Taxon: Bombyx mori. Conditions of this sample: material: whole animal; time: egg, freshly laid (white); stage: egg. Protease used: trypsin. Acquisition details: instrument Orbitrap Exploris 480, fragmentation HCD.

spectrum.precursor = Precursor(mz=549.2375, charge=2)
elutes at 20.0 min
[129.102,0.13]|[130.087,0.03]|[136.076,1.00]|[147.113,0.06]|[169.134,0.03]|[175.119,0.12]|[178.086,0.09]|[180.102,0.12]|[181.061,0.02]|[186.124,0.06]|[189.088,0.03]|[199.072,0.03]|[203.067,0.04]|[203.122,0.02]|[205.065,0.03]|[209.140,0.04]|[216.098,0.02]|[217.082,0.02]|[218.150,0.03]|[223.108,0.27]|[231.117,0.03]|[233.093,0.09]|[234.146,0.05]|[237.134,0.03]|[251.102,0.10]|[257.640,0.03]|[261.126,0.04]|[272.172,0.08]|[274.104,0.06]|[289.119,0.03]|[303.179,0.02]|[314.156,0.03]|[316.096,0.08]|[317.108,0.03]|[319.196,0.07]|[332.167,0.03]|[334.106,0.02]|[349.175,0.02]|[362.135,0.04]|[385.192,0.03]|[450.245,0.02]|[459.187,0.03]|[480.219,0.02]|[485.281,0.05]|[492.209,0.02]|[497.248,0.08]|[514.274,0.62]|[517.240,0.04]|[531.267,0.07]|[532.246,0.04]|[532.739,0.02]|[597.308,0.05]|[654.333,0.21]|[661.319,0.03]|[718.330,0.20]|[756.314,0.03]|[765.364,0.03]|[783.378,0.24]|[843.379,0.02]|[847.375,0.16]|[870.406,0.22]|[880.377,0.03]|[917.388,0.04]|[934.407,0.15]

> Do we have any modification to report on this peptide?
Yes. On the peptide: oxidation on M5.

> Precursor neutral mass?
Take the m/z, subtract 1.00728, multiply what remains by 2, and you get 1096.460 Da.

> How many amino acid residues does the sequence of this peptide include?
The peptide has 9 residues.

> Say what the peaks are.
y1 +R: 175.12
y2 +Q: 303.18
y4 +PN: 514.27
y4++: 257.64
y5 +M[+15.9949]: 661.32
y6 +G: 718.33
y7 +E: 847.38
y8 +S: 934.41
b2 +YS: 251.10
y4-NH3: 497.25
y5-CH4SO: 597.31
y6-CH4SO: 654.33
y7-CH4SO: 783.38
y8-CH4SO: 870.41
y8-NH3: 917.39
y8-NH3++: 459.19
b2-H2O: 233.09
b3-H2O: 362.14
a2: 223.11
precursor-CH4SO++: 517.24
internal-SE-CO: 189.09
internal-SE-H2O: 199.07
internal-GM[+15.9949]: 205.07
internal-SE: 217.08
internal-SEG: 274.10
internal-EGM[+15.9949]-H2O: 316.10
internal-EGM[+15.9949]: 334.11
imm(Y): 136.08

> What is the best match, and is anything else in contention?
* YSEGM[+15.9949]PNQR (99%)

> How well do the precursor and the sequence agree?
Calc. m/z 549.2377, error -0.3 ppm.

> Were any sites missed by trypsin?
No missed cleavages.

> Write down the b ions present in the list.
b2.

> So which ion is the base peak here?
m/z 136.076 is assigned as imm(Y), that is, the immonium ion of tyrosine.